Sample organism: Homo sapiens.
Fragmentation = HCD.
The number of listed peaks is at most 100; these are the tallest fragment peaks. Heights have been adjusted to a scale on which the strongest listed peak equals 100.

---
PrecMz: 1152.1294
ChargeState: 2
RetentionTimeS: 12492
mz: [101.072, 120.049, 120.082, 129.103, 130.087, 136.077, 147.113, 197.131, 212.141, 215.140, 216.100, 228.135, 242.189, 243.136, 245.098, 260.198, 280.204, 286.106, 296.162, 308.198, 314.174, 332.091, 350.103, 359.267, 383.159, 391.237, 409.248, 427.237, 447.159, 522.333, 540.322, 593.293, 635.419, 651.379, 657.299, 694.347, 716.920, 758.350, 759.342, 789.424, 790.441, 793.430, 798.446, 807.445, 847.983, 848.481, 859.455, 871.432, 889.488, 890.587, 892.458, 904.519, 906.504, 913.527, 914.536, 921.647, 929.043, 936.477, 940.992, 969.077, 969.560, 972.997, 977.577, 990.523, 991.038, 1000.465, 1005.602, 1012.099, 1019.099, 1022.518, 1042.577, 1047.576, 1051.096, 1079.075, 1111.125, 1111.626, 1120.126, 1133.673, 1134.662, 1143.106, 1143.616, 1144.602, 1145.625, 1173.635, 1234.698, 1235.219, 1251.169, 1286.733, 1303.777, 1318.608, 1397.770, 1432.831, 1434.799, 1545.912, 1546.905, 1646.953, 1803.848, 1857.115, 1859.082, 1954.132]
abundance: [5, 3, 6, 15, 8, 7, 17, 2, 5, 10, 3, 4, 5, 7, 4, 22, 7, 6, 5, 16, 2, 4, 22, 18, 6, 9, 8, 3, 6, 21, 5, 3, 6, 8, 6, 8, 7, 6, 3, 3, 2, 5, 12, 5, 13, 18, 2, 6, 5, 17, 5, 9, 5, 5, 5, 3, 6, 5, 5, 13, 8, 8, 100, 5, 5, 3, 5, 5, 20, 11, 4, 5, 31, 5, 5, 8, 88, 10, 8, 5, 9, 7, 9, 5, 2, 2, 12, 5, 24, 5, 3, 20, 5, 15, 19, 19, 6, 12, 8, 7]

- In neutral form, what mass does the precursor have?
  2302.244 Da, which is the difference m/z − 1.00728 multiplied by 2.

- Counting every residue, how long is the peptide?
  It contains 20 residues.

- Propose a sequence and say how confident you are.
    SDM(ox)PPLTLEGIQDRVLYVLK (confidence 0.99)

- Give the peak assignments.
  977.577: y17++; 1120.126: precursor-CH4SO++; 1051.096: y18++; 1303.777: y11+; 260.198: y2+; 350.103: b3+; 522.333: y4+; 1019.099: y18-CH4SO++; 1432.831: y12+; 1546.905: y13+ M+1; 1646.953: y14+; 359.267: y3+; 147.113: y1+; 890.587: y7+; 308.198: int PPL; 129.103: y1-H2O+; 1545.912: y13+; 969.077: y17-NH3++; 1857.115: y16+; 1022.518: b18++; 1133.673: y9+; 215.140: int LT; 1143.616: precursor-NH3++; 972.997: b17++; 651.379: int PPLTLE; 130.087: y1-NH3+; 694.347: b7-CH4SO+; 409.248: int PPLT; 716.920: y12++; 1954.132: y17+; 243.136: int LE; 136.077: Imm-Y; 657.299: b6+; 447.159: b4+; 286.106: b3-CH4SO+; 383.159: b4-CH4SO+; 758.350: b7+; 871.432: b8+; 635.419: y5+; 929.043: y16++; 242.189: y2-H2O+; 936.477: b9-CH4SO+; 1143.106: precursor-H2O++; 1005.602: y8+; 1286.733: y11-NH3+; 101.072: Imm-Q; 1079.075: b19++; 1042.577: y18-NH3++; 332.091: b3-H2O+; 245.098: int M(ox)P; 593.293: b6-CH4SO+; 1000.465: b9+; 197.131: int LT-H2O

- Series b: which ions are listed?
  b3, b4, b6, b7, b8, b9, b17, b18 and b19.

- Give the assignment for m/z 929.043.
  Ion: y16++. m/z: 929.043. Corresponds to the last 16 residues (PLTLEGIQDRVLYVLK), charge 2+.

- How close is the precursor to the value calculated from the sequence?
  m/z calculated: 1152.1194. Resulting error: +8.7 ppm.

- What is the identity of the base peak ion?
  m/z 977.577 is due to y17++, that is, the last 17 residues (PPLTLEGIQDRVLYVLK), charge 2+.